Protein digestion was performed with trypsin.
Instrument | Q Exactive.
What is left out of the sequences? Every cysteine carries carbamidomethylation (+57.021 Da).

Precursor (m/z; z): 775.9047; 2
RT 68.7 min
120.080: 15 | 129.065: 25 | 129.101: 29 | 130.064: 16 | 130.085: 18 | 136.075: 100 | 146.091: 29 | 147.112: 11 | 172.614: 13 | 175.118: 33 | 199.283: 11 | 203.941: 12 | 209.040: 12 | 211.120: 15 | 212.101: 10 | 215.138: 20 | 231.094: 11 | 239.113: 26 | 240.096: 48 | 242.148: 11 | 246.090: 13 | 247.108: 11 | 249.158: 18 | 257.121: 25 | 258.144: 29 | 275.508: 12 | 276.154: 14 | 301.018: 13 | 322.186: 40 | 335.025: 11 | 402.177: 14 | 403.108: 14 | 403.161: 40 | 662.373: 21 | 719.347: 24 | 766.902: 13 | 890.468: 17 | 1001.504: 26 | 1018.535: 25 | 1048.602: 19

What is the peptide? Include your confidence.
QQYIQEVSSLVEK
ID confidence: secure

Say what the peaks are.
Y immonium	136.075
b2-NH3	240.096
b3-NH3	403.161
y1-H2O	129.101
y2-H2O	258.144
b2-H2O	239.113
y9-NH3	1001.504
b2	257.121
y9	1018.535
y6	662.373
y1-NH3	130.085
y8	890.468
y2	276.154
b3-H2O	402.177
prec-H2O 2+	766.902
int IQ	242.148
y1	147.112

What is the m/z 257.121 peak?
Assignment for m/z 257.121: b2, i.e. the first 2 residues (QQ), charge 1+.

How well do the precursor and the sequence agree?
Referenced to the computed m/z of 775.9067, the error is -2.5 ppm.

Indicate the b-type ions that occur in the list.
b2.

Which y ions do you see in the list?
y1, y2, y6, y8 and y9.